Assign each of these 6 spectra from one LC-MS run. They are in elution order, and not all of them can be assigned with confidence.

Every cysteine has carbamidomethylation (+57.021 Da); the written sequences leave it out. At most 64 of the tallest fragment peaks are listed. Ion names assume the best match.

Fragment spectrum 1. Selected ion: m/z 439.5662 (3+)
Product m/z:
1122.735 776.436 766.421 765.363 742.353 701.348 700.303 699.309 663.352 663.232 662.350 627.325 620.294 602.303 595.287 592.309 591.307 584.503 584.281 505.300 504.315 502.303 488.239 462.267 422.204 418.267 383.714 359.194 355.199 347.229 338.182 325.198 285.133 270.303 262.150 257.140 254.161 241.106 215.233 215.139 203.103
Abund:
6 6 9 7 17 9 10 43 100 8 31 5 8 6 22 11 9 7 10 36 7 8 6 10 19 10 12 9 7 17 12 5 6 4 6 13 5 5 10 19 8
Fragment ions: 347.229 y2 +K[+72.0211]K, 418.267 y3 +A, 505.300 y4 +S, 254.161 b2 +RP, 325.198 b3 +A, 584.281 b6 +SGD, 699.309 b7 +D, 488.239 y9-NH3 2+, 359.194 int(SAK[+72.0211])
Leading candidate: RPASGDDLSAK[+72.0211]K [85%] or RPASGDDLSAKK[+72.0211] [5%]
Calculated monoisotopic mass: 1315.6732 Da; Backbone bonds with an ion: 7 of 11; Protein match: DCN1-like protein 4 (DCUN1D4, Q92564); Protein's organism: Homo sapiens; Stretches of unproven order: R1-P2, S4-D6, K11-K12

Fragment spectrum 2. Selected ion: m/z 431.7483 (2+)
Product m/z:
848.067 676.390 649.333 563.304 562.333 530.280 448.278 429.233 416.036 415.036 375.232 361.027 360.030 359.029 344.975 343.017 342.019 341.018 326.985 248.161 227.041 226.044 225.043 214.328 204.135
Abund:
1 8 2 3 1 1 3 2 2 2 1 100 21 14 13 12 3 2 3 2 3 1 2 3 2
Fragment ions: 248.161 y2 +TK, 448.278 y3 +K[+72.0211], 563.304 y4 +D, 676.390 y5 +L
Leading candidate: SVLDK[+72.0211]TK [40%] or other [60%]

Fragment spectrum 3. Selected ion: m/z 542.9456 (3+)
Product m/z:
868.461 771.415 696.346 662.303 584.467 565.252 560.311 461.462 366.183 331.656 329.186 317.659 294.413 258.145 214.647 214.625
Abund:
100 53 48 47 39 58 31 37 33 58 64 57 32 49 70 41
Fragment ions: 560.311 y5, 329.186 y6 2+ +P, 771.415 y8 +GG, 868.461 y9 +P, 565.252 b5, 662.303 b6 +P, 331.656 b6 2+, 258.145 int(GK[+72.0211])
Leading candidate: GLHCPPPPGGPGAGK[+72.0211]R [40%] or other [60%]

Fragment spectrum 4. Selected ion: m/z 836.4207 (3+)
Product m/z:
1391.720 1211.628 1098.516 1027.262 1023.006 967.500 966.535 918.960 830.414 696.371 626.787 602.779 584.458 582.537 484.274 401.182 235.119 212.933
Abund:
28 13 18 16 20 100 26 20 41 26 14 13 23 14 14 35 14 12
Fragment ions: -
Leading candidate: no confident match

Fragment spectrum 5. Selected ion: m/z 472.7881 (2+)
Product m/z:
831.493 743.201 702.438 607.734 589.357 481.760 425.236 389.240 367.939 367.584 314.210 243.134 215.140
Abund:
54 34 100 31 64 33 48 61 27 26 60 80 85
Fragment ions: 389.240 y3 +LEK, 589.357 y4 +K[+72.0211], 702.438 y5 +L, 243.134 b2 +IE, 215.140 a2, 314.210 int(LK[+72.0211])
Leading candidate: IELK[+72.0211]LEK [75%] or other [25%]

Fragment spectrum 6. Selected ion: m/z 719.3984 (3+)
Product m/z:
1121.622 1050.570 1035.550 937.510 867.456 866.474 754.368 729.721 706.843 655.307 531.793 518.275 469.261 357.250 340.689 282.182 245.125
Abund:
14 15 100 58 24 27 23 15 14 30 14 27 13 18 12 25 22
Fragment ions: 655.307 y5, 754.368 y6 +V, 867.456 y7 +L, 1035.550 y9 +PA, 518.275 y9 2+, 340.689 b6 2+, 866.474 b8 +SV, 937.510 b9 +A, 469.261 b9 2+, 1121.622 b11 +LA, 245.125 y2-NH3, 282.182 int(LAP)
Leading candidate: LAHAK[+72.0211]SSVALAPALVETYSR [40%] or other [60%]

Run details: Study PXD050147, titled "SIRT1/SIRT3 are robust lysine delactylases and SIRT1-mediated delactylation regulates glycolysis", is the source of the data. organism=Homo sapiens. Sample conditions: strain: HepG2; material: cells; health: hepatoblastoma; genotype: SIRT1 knockout; extract: lysine lactylation peptide enrichment (pan anti-Kla). Enzymatic digestion was performed using trypsin. Acquisition: HCD on Q Exactive HF.